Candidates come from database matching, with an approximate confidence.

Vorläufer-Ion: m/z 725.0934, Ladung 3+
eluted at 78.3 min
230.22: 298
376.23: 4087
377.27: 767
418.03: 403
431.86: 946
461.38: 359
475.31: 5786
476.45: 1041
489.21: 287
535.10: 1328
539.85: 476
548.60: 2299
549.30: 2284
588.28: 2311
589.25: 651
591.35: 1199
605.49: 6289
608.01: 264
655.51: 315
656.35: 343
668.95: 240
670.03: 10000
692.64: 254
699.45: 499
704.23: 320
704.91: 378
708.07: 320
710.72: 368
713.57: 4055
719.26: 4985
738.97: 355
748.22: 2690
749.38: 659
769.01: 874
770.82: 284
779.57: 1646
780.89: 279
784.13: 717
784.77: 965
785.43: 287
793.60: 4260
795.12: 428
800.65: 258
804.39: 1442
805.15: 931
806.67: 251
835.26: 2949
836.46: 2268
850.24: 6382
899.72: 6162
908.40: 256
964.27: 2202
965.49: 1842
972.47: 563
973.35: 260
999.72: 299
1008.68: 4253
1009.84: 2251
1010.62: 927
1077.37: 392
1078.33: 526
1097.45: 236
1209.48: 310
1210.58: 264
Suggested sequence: [TMT6plex]-K[TMT6plex]FQSFIESC[Carbamidomethyl]LVK[TMT6plex] (confident)
PTMs: a TMT 6/10/11-plex tag on the N-terminus, a TMT 6/10/11-plex tag on K1, carbamidomethylation on C9 and a TMT 6/10/11-plex tag on K12
Formula: C92[13C]12H168N19[15N]3O25S
Monoisotopic mass: 2172.2585 Da
Mass error: -0.1 ppm
Matched intensity: 69%
Bonds covered: 8 of 11
Taxon: Mus musculus
Assigned peaks: 670.03 b7(2+), 850.24 b10(2+), 605.49 b6(2+), 899.72 b11(2+), 475.31 y2, 719.26 p-H2O(3+), 793.60 b9(2+) or y11(2+), 376.23 y1, 713.57 b8(2+), 835.26 y5, 748.22 y4, 588.28 y3, 548.60 b5(2+), 964.27 y6, 476.45 y2+i, 431.86 b3(2+), 377.27 y1+i, 749.38 y4+i, 589.25 y3+i, 1077.37 y7, 656.35 y9(2+), 1209.48 b6, 1210.58 b6+i

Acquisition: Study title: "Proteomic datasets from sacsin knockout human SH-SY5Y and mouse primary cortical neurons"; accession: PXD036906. The sample is from Mus musculus. Digest: trypsin. Fragmentation: CID. Fragments were measured at unit resolution, so match them within 0.5 m/z.